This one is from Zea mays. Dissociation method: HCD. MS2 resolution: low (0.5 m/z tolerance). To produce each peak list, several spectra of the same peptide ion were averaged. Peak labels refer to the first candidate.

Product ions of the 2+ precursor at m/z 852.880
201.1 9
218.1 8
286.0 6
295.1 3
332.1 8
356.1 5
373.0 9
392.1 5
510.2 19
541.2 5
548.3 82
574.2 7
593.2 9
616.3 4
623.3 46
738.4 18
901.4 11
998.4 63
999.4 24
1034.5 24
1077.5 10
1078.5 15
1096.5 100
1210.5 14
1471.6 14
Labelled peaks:
| m/z | ion |
|---|---|
| 510.2 | y_4 |
| 623.3 | y_5 +L |
| 738.4 | y_6 +D |
| 901.4 | y_7 +Y |
| 998.4 | y_8 +P |
| 548.3 | y_9^2 +P |
| 1077.5 | y_9-18 |
| 1078.5 | y_9-17 |
| 218.1 | b_2-17 |
| 593.2 | b_6-17 |
| 999.4 | y_8 isotope |
Interpretation: SM(ox)SSSNPPYDLTSFR, 90%
Modified residues: oxidation on M2 | Chemical formula: C72H109N19O27S | Calculated mass: 1703.7461 Da | From protein: Thiamine thiazole synthase 1, chloroplastic (THI1-1, Q41738) | Protein positions: 49-63 | Species: Zea mays